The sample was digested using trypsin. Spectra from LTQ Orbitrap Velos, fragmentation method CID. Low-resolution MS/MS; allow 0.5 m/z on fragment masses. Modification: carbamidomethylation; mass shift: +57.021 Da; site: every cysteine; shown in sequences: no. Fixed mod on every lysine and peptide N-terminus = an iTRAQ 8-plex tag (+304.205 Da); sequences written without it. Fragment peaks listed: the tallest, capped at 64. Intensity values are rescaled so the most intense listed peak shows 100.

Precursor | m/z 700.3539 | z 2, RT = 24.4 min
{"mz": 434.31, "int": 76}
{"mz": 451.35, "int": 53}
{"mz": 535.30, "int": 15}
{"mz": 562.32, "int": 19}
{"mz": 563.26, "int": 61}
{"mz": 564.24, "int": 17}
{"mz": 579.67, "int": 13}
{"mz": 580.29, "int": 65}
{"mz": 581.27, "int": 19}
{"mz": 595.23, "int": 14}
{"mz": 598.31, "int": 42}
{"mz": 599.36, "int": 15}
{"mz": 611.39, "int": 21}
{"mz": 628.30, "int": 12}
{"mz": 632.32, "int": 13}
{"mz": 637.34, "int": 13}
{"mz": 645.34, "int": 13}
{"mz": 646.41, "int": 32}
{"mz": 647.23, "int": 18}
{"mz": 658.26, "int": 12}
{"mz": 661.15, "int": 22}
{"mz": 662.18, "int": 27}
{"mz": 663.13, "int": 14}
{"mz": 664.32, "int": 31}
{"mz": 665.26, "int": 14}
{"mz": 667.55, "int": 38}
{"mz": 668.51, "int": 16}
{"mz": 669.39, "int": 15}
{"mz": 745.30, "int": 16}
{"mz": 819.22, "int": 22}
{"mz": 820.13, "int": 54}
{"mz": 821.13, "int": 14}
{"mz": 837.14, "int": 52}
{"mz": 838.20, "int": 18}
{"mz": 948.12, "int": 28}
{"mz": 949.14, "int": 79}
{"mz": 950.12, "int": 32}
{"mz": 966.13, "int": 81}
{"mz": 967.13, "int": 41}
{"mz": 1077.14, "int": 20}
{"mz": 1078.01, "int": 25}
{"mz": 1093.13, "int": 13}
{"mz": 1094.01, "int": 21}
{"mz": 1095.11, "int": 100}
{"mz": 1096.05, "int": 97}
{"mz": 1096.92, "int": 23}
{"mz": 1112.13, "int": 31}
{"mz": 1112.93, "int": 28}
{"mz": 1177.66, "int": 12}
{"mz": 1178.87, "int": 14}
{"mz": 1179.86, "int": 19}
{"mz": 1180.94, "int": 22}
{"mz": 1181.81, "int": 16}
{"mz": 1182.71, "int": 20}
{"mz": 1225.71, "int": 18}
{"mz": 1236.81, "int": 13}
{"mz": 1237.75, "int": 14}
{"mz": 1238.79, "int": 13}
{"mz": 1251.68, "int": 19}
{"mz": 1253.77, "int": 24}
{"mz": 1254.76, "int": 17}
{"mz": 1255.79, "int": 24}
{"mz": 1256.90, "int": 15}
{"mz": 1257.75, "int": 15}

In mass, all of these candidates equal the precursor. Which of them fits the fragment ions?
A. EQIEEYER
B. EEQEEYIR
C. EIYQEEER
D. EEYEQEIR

B, which is EEQEEYIR.

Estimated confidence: almost certain, 99%
Identified fragments:
434.31 → b1
451.35 → y3
535.30 → a2
563.26 → b2
564.24 → b2 isotope
580.29 → y4
581.27 → y4 isotope
819.22 → y6-H2O
820.13 → b4
821.13 → b4 isotope
837.14 → y6
838.20 → y6 isotope
949.14 → b5
950.12 → b5 isotope
966.13 → y7
967.13 → y7 isotope
1112.13 → b6